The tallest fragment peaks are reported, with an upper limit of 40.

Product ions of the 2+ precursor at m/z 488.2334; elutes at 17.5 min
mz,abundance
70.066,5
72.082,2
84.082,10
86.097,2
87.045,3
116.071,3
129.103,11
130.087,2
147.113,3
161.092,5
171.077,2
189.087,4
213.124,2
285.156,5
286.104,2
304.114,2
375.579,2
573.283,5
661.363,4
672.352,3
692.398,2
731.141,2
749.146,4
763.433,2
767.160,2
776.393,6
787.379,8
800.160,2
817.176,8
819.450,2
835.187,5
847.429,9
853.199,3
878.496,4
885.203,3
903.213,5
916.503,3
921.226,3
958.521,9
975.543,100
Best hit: STDVSHCVK (probable)
Mods: none
Molecular formula: C39H66N12O15S
Mass error: +3.2 ppm
Matched intensity: 23%
Bonds covered: 4 of 8
Protein: Schlafen family member 5 (SLFN5, Q08AF3)
Residues: 201-209
Species: Homo sapiens
Precursor neutral mass: 974.452 Da
Residues whose order the peaks leave open: S1-T2, S5-V8
Explained peaks: 72.08 is Imm-V; 84.08 is Imm-K-NH3; 129.10 is y1-H2O+; 130.09 is y1-NH3+; 147.11 is y1+; 161.09 is a2+; 171.08 is b2-H2O+; 189.09 is b2+; 286.10 is b3-H2O+; 304.11 is b3+; 573.28 is y5+; 672.35 is y6+; 787.38 is y7+

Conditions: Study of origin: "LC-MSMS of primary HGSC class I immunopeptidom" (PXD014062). Taxonomy: Homo sapiens. Sample conditions: material: ovarian tumor tissue; clinical group: high-grade serous ovarian carcinoma; extract: MHC class I immunoprecipitated peptides (W6/32). Undigested sample; no protease applied. These spectra were measured on Q Exactive HF.